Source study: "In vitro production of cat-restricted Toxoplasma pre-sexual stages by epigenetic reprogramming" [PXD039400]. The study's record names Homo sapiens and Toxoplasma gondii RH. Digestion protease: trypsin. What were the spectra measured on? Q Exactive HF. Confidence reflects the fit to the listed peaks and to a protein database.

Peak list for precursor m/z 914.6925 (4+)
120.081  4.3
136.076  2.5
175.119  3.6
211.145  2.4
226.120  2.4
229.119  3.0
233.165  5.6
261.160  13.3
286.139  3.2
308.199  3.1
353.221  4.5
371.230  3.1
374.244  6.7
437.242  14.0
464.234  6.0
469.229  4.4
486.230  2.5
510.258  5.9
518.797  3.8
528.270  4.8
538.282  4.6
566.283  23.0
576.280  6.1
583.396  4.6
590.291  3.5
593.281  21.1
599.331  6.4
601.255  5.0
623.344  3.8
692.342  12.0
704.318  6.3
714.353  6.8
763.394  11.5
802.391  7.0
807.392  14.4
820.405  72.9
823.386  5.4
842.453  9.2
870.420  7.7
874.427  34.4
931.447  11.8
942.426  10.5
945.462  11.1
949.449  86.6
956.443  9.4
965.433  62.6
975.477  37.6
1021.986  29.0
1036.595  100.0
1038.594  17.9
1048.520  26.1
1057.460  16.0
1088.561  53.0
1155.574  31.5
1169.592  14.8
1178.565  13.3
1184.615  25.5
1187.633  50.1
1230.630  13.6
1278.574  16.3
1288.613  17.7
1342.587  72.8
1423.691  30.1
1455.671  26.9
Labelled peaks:
- 211.145: int(LP)
- 229.119: int(ID)
- 286.139: int(VEG)
- 308.199: int(LPP)
- 353.221: b4-18
- 371.230: b4
- 437.242: int(PPLE)
- 464.234: y4
- 469.229: int(PLEE)
- 486.230: int(RAEE)
- 566.283: int(PPLEE)
- 593.281: y5
- 599.331: b6
- 692.342: y6
- 763.394: y7
- 802.391: y8-18
- 807.392: y15^2+
- 820.405: y8
- 931.447: y9-18
- 949.449: y9
- 956.443: b17-18^2+
- 965.433: b17^2+
- 1021.986: b18^2+
- 1048.520: y10
- 1155.574: y21-17^2+
- 1288.613: y12-18
- 1455.671: y26-18^2+
Candidates:
* LGLSIDEDDEELRAEEDLPPLEEVEGAVEETSK (confidence 90%)
Mods: none
Calculated monoisotopic mass: 3654.7160 Da
Matched intensity: 45%
Bonds covered: 11 of 32
From protein: Heat shock protein 90 (BN1205_082150, A0A0F7V6Y1)
Protein positions: 671-703
Species: Toxoplasma gondii